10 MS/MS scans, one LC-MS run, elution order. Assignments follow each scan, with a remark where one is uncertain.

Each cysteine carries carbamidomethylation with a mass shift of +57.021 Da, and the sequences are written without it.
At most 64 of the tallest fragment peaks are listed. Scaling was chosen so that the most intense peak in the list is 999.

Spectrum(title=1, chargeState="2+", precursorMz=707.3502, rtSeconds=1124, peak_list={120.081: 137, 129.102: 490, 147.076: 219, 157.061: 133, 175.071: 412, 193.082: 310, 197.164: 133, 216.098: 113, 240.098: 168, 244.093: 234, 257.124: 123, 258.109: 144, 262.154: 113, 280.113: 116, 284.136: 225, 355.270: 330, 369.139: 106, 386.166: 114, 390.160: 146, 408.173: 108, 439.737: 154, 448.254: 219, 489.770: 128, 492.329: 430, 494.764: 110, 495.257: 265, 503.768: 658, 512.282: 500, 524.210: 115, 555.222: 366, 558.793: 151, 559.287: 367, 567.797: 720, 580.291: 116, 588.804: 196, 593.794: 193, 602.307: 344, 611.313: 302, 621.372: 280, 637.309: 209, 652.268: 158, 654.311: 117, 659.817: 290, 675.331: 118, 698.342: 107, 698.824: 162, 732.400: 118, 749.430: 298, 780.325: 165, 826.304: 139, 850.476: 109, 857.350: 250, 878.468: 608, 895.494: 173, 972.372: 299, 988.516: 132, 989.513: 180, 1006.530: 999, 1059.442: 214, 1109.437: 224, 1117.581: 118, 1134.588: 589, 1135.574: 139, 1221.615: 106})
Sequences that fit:
1. KLIHEQEQQSSS: very high, 99%
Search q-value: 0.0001 | Protein match: Protein S100-A16 (S100A16, Q96FQ6)
What each peak is: b8 = 1006.530, b9^2+ = 567.797, b8^2+ = 503.768, b7 = 878.468, b9 = 1134.588, b4 = 492.329, y2-H2O = 175.071, b9-NH3^2+ = 559.287, b10-H2O^2+ = 602.307, b3 = 355.270, y2 = 193.082, b10^2+ = 611.313, b6 = 749.430, b5 = 621.372, b8-NH3^2+ = 495.257, int(EQ-H2O) = 240.098, b7^2+ = 439.737, b9-H2O^2+ = 558.793, y4-H2O = 390.160, int(EQ) = 258.109, b8-H2O = 988.516, int(QQ) = 257.124, b6-NH3 = 732.400, y3 = 280.113, int(HEQE) = 524.210, int(QEQ) = 386.166, int(QS) = 216.098, b8-H2O^2+ = 494.764, a7 = 850.476, y4 = 408.173, precursor-H2O^2+ = 698.342, b10 = 1221.615

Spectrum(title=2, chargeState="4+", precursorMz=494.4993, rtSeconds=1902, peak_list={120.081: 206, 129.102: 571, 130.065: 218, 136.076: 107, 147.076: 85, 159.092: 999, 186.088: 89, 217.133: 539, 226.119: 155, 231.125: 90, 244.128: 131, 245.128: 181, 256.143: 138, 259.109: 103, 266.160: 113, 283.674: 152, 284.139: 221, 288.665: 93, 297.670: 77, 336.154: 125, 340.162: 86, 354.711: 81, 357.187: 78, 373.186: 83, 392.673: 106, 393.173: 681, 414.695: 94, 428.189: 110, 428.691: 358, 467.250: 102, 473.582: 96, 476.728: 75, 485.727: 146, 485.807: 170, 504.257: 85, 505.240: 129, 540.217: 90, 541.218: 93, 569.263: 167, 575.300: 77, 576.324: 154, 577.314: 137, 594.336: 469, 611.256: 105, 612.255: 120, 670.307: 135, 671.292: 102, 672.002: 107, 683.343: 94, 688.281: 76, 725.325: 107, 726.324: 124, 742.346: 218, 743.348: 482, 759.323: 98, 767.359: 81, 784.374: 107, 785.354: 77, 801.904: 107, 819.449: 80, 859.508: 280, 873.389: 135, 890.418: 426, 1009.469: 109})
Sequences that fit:
1. KHQTVPQNTGGKNPDPWA: high, 90%
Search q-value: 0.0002 | Protein match: Serotransferrin (TF, P02787)
What each peak is: immonium W = 159.092, b5 = 594.336, b5-H2O = 576.324, b5-NH3 = 577.314, b2 = 266.160, b15^2+ = 801.904, b8^2+ = 467.250, b5-H2O^2+ = 288.665, int(PQN) = 340.162, y3 = 373.186, b7 = 819.449, int(GGKN) = 357.187, b5^2+ = 297.670

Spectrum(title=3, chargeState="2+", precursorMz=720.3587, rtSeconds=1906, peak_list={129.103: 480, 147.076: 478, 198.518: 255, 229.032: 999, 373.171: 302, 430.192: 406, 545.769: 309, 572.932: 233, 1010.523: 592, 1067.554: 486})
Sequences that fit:
1. KGAEPSQQALGPEQ: low, 60%
What each peak is: b10 = 1010.523, b11 = 1067.554, y1 = 147.076, y4 = 430.192, y3 = 373.171

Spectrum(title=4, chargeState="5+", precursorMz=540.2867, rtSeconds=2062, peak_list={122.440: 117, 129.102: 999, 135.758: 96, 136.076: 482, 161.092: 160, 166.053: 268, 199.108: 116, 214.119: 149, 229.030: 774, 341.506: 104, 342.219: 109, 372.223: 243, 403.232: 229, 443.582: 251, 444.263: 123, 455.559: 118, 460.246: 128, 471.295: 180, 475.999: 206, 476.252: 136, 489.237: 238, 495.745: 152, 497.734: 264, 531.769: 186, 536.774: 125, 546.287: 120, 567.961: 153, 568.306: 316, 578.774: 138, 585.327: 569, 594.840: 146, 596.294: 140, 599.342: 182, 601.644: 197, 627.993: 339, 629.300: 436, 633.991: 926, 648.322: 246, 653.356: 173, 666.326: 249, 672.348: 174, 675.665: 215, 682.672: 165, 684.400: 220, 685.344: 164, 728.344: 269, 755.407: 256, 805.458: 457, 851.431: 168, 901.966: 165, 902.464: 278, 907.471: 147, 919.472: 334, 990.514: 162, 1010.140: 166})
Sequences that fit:
1. KGSVVNVNPTNTRAHSETPEIRKY: high, 90%
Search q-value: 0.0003 | Protein match: Misshapen-like kinase 1 (MINK1, Q8N4C8)
What each peak is: y16^3+ = 633.991, b6 = 585.327, immonium Y = 136.076, y6 = 805.458, b6-NH3 = 568.306, y15^2+ 13C = 902.464, b4 = 372.223, y6^2+ = 403.232, b7 = 684.400, y15^3+ = 601.644, b5 = 471.295, y14^2+ = 851.431, y15^2+ = 901.966, y14^3+ = 567.961

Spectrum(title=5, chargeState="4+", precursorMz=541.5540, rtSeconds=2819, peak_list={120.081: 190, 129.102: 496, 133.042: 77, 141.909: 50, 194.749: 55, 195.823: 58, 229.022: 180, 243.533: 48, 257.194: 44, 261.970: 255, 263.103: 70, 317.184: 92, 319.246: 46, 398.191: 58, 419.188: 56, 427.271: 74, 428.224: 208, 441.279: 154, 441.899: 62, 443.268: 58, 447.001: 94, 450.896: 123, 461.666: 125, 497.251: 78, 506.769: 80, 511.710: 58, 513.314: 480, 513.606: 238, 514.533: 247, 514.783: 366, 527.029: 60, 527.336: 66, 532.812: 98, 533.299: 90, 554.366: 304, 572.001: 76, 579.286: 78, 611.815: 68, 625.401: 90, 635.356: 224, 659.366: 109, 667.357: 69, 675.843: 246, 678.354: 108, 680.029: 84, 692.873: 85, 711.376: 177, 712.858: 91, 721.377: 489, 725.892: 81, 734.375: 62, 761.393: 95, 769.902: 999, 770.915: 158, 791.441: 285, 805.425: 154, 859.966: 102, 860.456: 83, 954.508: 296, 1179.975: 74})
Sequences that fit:
1. KQALIAPGDAERQQRLAQVA: high, 90%
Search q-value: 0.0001 | Protein match: Talin-2 (TLN2, Q9Y4G6)
What each peak is: y14^2+ = 769.902, y13^2+ = 721.377, b5 = 554.366, y14^3+ = 513.606, y11^2+ = 635.356, b2-H2O^2+ = 120.081, b4 = 441.279, y15^2+ = 805.425, y14-NH3^2+ = 761.393, y3 = 317.184, y13-NH3^2+ = 712.858, b6 = 625.401, y12^2+ = 692.873

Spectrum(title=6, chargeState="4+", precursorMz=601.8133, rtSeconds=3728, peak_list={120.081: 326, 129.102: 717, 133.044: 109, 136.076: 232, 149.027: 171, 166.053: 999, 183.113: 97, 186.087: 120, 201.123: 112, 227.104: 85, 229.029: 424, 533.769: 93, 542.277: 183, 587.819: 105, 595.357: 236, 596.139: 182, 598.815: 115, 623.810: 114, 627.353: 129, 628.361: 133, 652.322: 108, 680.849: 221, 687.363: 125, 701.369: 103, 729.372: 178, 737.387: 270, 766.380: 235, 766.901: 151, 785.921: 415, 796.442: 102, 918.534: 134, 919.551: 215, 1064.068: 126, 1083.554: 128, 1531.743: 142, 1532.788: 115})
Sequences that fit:
1. KRAAAEVNQDYGLDPKIANAIM[+15.9949]: high, 90%
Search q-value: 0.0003 | Protein match: Fumarate hydratase, mitochondrial (FH, P07954)
What each peak is: y1 = 166.053, int(PKIANA) = 595.357, b14^2+ = 766.380, immonium Y = 136.076, b10^2+ = 542.277, b14 = 1531.743, b6 = 627.353, b10 = 1083.554, b11^2+ = 623.810, b12^2+ = 652.322, b10-NH3^2+ = 533.769

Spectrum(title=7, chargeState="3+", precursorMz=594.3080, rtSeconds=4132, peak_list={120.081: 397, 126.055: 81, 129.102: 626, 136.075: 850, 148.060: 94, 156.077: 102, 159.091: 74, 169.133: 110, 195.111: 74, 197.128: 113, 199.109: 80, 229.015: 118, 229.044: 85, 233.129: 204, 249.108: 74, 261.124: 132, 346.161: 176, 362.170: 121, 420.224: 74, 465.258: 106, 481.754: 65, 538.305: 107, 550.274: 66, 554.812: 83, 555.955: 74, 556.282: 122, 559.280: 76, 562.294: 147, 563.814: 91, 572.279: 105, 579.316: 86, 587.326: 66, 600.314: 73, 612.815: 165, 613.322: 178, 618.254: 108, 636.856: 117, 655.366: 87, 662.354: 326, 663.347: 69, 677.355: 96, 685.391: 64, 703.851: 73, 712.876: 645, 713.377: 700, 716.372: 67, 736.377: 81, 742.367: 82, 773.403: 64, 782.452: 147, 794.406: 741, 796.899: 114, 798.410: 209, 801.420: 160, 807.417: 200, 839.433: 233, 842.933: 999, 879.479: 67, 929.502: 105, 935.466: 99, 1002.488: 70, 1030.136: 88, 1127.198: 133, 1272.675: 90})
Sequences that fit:
1. KESREVTVPVFYPTE: high, 90%
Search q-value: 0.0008 | Protein match: Cell surface glycoprotein MUC18 (MCAM, P43121)
What each peak is: immonium Y = 136.075, immonium F = 120.081, y3 = 346.161, b11^2+ = 636.856, b8^2+ = 465.258, b8 = 929.502, y1 = 148.060, b11 = 1272.675, b10-NH3^2+ = 554.812, y2 = 249.108

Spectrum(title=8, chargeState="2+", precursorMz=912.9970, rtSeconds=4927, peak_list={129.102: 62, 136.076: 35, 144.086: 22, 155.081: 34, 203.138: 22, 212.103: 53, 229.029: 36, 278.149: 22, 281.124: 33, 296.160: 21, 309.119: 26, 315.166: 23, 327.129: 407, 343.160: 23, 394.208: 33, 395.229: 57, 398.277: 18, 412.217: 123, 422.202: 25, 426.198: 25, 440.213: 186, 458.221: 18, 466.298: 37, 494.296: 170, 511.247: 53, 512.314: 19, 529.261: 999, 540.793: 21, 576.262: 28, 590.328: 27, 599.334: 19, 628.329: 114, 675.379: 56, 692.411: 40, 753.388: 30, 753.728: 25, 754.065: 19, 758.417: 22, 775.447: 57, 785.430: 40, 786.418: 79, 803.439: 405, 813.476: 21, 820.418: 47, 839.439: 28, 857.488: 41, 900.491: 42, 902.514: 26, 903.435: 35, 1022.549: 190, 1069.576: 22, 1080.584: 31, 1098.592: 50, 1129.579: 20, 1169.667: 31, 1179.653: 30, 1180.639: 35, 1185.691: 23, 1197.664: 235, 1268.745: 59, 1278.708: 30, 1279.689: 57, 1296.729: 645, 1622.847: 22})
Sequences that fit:
1. KVGINYQPPTVVPGGDLA: very high, 99%
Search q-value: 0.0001
What each peak is: y6 = 529.261, b12 = 1296.729, int(PGGD) = 327.129, b7 = 803.439, b11 = 1197.664, y11 = 1022.549, int(PGGDL) = 440.213, int(PPTVV) = 494.296, y7 = 628.329, b7-NH3 = 786.418, int(PPTV) = 395.229, a7 = 775.447, b6 = 675.379, y6-H2O = 511.247, int(PGG) = 212.103, b10 = 1098.592, b8 = 900.491, b7-H2O = 785.430, b11-NH3 = 1180.639, immonium Y = 136.076, int(PG) = 155.081, a11 = 1169.667, b10-H2O = 1080.584, b12-H2O = 1278.708, b11-H2O = 1179.653, b11-H2O^2+ = 590.328, int(GGDL) = 343.160, int(PPT-H2O) = 278.149, b16 = 1622.847, y2 = 203.138, int(PPT) = 296.160, b10-H2O^2+ = 540.793, b5 = 512.314, b11^2+ = 599.334, b4 = 398.277

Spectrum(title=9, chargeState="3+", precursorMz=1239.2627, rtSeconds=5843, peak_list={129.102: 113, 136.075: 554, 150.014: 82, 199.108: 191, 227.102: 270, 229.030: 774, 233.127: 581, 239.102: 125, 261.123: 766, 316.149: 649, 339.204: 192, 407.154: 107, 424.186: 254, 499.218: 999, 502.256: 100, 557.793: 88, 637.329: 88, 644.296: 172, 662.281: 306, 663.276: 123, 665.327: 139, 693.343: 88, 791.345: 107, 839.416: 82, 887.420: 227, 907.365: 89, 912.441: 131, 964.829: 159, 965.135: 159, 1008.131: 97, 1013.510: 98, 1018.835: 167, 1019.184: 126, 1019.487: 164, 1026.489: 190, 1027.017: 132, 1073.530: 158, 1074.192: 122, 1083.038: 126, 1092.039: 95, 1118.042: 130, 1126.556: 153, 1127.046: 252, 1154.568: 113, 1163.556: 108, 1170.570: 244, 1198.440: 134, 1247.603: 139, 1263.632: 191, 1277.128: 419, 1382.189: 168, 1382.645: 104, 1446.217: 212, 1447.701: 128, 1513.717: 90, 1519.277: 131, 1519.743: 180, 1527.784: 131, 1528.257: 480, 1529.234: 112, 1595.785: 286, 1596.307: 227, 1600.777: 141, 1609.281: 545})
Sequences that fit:
1. KRDEDKDKVGNVEYFGLGNSPGFPLQYYPYYG: high, 90%
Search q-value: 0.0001 | Protein match: Sodium/potassium-transporting ATPase subunit beta-1 (ATP1B1, P05026)
What each peak is: y4 = 499.218, immonium Y = 136.075, b28^2+ = 1609.281, b23^2+ = 1277.128, y5 = 662.281, int(YYP) = 424.186, b7 = 887.420, b26^2+ = 1446.217, int(PLQ) = 339.204, b5 = 644.296, b25^2+ = 1382.189, b20^2+ = 1126.556, b28-NH3^2+ = 1600.777, int(PLQYY) = 665.327, b15^2+ = 912.441, b20-NH3^2+ = 1118.042, b19^2+ = 1083.038, y2 = 239.102, b10-NH3 = 1154.568, y9 = 1163.556, b9^2+ = 557.793

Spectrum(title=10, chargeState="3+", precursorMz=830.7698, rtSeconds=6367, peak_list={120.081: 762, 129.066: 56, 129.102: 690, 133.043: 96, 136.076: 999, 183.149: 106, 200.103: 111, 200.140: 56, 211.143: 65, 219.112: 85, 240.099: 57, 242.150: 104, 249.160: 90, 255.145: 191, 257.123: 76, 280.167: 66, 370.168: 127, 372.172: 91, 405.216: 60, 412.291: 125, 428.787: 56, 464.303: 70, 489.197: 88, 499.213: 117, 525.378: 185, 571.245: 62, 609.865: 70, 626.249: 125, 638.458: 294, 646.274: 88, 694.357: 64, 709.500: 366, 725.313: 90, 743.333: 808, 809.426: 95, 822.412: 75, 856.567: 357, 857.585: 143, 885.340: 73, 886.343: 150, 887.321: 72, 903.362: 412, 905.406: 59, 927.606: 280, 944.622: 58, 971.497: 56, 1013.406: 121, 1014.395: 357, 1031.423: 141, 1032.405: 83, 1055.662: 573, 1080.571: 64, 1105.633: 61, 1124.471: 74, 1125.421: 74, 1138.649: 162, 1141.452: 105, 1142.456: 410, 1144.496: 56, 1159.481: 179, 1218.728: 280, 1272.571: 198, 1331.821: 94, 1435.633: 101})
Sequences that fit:
1. KALVLIAFAQYLQQCPFEDHV: very high, 99%
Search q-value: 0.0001 | Protein match: Albumin (ALB, P02768)
What each peak is: immonium Y = 136.076, y6 = 743.333, immonium F = 120.081, b10 = 1055.662, y7 = 903.362, y9-NH3 = 1142.456, b7 = 709.500, y8-NH3 = 1014.395, b8 = 856.567, b6 = 638.458, b11 = 1218.728, b9 = 927.606, y10 = 1272.571, y2 = 255.145, b5 = 525.378, y9 = 1159.481, y8 = 1031.423, y3 = 370.168, b4 = 412.291, y8-H2O = 1013.406, y4 = 499.213, int(AQ) = 200.103, int(LQ) = 242.150, y11 = 1435.633, immonium C(cam) = 133.043, b12 = 1331.821, y6^2+ = 372.172, y6-H2O = 725.313, y5 = 646.274, int(PFED) = 489.197, int(AF) = 219.112, int(QQ) = 257.123, b11^2+ = 609.865, b9^2+ = 464.303, y9-H2O^2+ = 571.245, int(QYL) = 405.216, b2 = 200.140, b8^2+ = 428.787

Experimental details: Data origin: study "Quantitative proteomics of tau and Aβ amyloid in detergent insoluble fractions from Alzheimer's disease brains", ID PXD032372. Sample from Homo sapiens. The sample: material: frontal cortex; clinical group: Alzheimer's disease. enzyme=Lys-N. The instrument in this experiment was Orbitrap Eclipse; ions were fragmented by HCD.